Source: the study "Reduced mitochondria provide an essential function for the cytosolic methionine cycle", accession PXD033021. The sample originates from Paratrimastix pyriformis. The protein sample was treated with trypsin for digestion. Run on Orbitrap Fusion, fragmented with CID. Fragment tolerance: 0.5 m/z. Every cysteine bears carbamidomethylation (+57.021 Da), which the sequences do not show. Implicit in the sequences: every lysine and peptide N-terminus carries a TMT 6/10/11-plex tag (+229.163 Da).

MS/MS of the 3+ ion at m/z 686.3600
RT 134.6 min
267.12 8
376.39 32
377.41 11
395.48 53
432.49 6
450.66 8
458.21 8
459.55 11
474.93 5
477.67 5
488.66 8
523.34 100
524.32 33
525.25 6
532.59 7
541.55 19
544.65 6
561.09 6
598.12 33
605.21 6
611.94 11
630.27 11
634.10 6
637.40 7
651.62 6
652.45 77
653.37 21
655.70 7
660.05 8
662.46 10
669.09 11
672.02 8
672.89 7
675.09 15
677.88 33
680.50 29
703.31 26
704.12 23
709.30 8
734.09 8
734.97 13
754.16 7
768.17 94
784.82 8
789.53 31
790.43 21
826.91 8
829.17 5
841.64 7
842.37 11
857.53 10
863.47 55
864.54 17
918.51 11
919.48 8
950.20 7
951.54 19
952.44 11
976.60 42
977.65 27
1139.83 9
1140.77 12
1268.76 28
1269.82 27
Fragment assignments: y1 +K at 376.39 | y2 +F at 523.34 | y3 +E at 652.45 | y4 +H at 789.53 | y4++ at 395.48 | y5 +E at 918.51 | y6++ +Y at 541.55 | y7++ +I at 598.12 | y8++ +E at 662.46 | b2 +DI at 458.21 | b5 +FQ(deam)E at 863.47 | b6 +I at 976.60 | b6++ at 488.66 | b8 +YE at 1268.76 | b9++ +H at 703.31 | b10++ +E at 768.17 | b11++ +F at 841.64 | prec-H2O+++ at 680.50 | y1 M+1 at 377.41 | y2 M+1 at 524.32 | y3 M+1 at 653.37 | b5 M+1 at 864.54 | y5 M+1 at 919.48 | b6 M+1 at 977.65 | b8 M+1 at 1269.82
Top candidate: DIFQ(deam)EIYEHEFK [98%]
Elemental formula: C91[13C]8H143N17[15N]2O28
Calculated mass: 2056.0559 Da
Precursor mass error: +1.1 ppm
Matched intensity: 68%
Backbone bonds with an ion: 9 of 11
Protein: Isocitrate dehydrogenase [NADP] (PAPYR_1538, A0ABQ8USP9)
Position in protein: 226-237
Species: Paratrimastix pyriformis
Measured neutral mass: 2056.058 Da
Order not shown by the fragments: D1-I2, F3-Q4